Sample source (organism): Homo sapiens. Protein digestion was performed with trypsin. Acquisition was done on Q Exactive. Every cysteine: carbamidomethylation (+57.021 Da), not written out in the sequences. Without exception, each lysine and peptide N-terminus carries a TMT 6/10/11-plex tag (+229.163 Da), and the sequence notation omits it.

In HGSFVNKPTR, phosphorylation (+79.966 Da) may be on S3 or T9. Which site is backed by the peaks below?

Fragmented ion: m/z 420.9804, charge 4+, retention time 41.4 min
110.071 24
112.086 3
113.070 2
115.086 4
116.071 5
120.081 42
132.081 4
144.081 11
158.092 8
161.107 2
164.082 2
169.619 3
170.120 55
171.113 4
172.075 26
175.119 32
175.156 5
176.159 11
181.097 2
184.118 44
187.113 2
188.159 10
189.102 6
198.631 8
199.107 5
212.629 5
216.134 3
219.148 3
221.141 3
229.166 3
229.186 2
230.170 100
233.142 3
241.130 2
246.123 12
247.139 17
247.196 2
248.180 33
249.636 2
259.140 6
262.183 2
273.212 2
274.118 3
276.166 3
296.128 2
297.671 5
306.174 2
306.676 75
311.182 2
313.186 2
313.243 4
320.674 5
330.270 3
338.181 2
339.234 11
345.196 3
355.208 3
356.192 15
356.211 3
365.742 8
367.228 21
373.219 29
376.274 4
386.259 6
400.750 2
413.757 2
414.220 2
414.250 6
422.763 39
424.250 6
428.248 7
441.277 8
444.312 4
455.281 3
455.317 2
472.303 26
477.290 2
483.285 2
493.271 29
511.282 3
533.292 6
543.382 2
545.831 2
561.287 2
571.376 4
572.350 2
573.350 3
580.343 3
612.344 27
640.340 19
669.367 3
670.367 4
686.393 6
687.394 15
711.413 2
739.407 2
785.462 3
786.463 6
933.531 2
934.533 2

With the modification at S3, the peptide reads HGS(ph)FVNKPTR. y(4)^2 at 365.742, y(3) at 373.219 and y(5)^2 at 422.763: consistent with S3, not with T9.

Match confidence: 99%
Peak labels:
ion	m/z
H immonium	110.071
R-NH3 immonium	112.086
F immonium	120.081
y(1)-NH3	158.092
internal PT-CO	171.113
y(1)	175.119
internal PT-H2O	181.097
b(1)^2	184.118
y(3)^2	187.113
internal PT	199.107
b(2)^2	212.629
intact tag	230.170
b(3)-H3PO4^2	247.139
y(2)-NH3	259.140
y(2)	276.166
b(3)^2	296.128
b(4)-H3PO4^2	320.674
a(1)	339.234
y(3)-H2O	355.208
y(3)-NH3	356.192
y(4)^2	365.742
b(1)	367.228
y(3)	373.219
y(5)-H2O^2	413.757
y(5)-NH3^2	414.250
y(5)^2	422.763
b(2)	424.250
internal KP	455.317
b(3)-H3PO4	493.271
y(7)^2	545.831
internal VNK	571.376
y(8)-H3PO4^2	580.343
b(4)-H3PO4	640.340
b(5)-H3PO4	739.407